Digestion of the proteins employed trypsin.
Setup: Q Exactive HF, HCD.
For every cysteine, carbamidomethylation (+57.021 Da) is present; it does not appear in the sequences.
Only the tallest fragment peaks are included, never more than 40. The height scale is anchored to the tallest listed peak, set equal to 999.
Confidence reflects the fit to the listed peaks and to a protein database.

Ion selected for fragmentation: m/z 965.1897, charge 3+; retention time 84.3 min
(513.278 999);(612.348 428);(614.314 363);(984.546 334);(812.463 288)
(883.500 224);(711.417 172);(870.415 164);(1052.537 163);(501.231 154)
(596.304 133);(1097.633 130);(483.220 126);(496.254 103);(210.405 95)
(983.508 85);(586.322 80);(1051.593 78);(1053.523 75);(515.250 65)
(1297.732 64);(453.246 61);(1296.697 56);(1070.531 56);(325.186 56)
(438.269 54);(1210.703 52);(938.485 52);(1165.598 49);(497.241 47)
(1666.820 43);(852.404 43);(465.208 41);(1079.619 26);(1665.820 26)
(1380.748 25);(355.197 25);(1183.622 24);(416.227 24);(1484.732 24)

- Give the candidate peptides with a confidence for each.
  VGSAADIPINISETDLSLLTATVVPPSGR - confident, 99%

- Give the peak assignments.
  325.19 [internal PIN], 416.23 [y4], 438.27 [internal IPIN], 483.22 [b6-H2O], 496.25 [y5-NH3], 501.23 [b6], 513.28 [y5], 586.32 [a7], 596.30 [b7-H2O], 612.35 [y6], 614.31 [b7], 711.42 [y7], 812.46 [y8], 883.50 [y9], 938.49 [b10], 984.55 [y10], 1079.62 [y11-H2O], 1097.63 [y11], 1210.70 [y12], 1665.82 [b17-H2O], 1666.82 [b17-NH3]

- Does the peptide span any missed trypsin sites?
  Zero.